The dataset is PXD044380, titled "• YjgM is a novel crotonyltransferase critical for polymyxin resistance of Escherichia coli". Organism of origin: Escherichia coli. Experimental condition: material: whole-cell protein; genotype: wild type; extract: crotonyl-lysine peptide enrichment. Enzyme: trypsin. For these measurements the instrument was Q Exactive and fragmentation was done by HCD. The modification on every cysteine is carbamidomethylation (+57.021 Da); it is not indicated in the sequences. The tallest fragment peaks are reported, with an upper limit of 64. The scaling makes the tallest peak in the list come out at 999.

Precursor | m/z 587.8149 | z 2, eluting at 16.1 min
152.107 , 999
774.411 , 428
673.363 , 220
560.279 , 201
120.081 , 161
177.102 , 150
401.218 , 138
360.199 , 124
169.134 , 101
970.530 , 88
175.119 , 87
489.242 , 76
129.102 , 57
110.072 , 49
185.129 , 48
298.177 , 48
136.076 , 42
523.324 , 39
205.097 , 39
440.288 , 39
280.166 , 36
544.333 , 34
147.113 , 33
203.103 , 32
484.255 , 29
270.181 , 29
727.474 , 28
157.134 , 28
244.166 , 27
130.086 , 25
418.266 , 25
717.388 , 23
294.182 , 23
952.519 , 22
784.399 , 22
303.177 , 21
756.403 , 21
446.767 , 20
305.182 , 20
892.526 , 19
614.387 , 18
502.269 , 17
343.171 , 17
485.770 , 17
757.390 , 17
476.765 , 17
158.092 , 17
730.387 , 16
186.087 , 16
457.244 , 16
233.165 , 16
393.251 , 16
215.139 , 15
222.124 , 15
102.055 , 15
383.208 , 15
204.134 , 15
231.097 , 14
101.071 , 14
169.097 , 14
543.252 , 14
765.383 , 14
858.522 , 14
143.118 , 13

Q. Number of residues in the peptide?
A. Number of residues: 10.

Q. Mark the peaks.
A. immonium Q at 101.071, immonium E at 102.055, immonium F at 120.081, internal LA-CO at 157.134, y1-NH3 at 158.092, y1 at 175.119, a2 at 177.102, internal LA at 185.129, internal GQ at 186.087, b2 at 205.097, internal TL at 215.139, internal K[+68.0262]T-CO at 270.181, internal K[+68.0262]T-H2O at 280.166, internal K[+68.0262]T at 298.177, y2 at 303.177, y3-NH3 at 343.171, y3 at 360.199, b3-H2O at 383.208, b3 at 401.218, y8-H2O(2+) at 476.765, b4-H2O at 484.255, y8(2+) at 485.770, y4 at 489.242, b4 at 502.269, y5-NH3 at 543.252, y5 at 560.279, y6 at 673.363, y7-H2O at 756.403, y7-NH3 at 757.390, y7 at 774.411, y8-H2O at 952.519, y8 at 970.530

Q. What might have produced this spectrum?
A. GFK[+68.0262]TLAEGQR
Conf.: strong

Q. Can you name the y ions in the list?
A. y1, y2, y3, y4, y5, y6, y7 and y8.

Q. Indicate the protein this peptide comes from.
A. Cold shock-like protein CspE (cspE, P0A974), residues 40 to 49.

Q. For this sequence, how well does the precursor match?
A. Calculated m/z: 587.8144; error: +0.9 ppm.